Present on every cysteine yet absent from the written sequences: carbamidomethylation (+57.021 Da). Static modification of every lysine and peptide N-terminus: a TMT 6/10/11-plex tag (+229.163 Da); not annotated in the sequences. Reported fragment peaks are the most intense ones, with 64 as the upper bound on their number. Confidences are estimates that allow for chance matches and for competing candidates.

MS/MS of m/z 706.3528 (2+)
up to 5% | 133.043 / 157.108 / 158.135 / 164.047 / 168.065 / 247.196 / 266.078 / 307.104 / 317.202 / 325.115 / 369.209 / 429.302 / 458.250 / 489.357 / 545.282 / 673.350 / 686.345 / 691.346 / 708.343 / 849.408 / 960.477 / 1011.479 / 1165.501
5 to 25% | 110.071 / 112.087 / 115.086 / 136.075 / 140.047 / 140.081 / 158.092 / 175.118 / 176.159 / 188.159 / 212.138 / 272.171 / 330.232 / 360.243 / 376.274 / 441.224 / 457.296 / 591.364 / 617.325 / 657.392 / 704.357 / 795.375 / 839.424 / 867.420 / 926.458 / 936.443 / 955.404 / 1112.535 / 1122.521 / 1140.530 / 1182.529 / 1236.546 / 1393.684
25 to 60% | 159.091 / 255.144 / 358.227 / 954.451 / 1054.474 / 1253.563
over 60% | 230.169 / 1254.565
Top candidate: QVCSYSWPR
How sure: 0.99
Competing matches: none
Modified residues: only the fixed ones | Theoretical neutral mass: 1410.6917 Da | Mass error: -0.5 ppm | Bond coverage: 8 of 8 | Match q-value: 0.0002 | Taxon: Nematostella vectensis
Fragment assignments: {"immonium R-NH3": 112.087, "immonium C(cam)": 133.043, "immonium Y": 136.075, "y1-H2O": 157.108, "y1-NH3": 158.092, "immonium W": 159.091, "y1": 175.118, "cleaved tag": 230.169, "y2-NH3": 255.144, "y2": 272.171, "a1": 330.232, "b1": 358.227, "a2": 429.302, "y3-NH3": 441.224, "b2": 457.296, "y3": 458.250, "y4": 545.282, "b3": 617.325, "b4-H2O": 686.345, "b4": 704.357, "y5": 708.343, "y6": 795.375, "a5": 839.424, "b5-H2O": 849.408, "b5": 867.420, "a6": 926.458, "b6-H2O": 936.443, "b6": 954.451, "y7": 955.404, "y8": 1054.474, "a7": 1112.535, "b7-H2O": 1122.521, "b7": 1140.530}

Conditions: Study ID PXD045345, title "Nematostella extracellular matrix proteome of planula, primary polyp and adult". Organism(s): Nematostella vectensis. Sample details: material: decellularized mesoglea (extracellular matrix). Protein cleavage by trypsin. Mass spectrometer used: Q Exactive.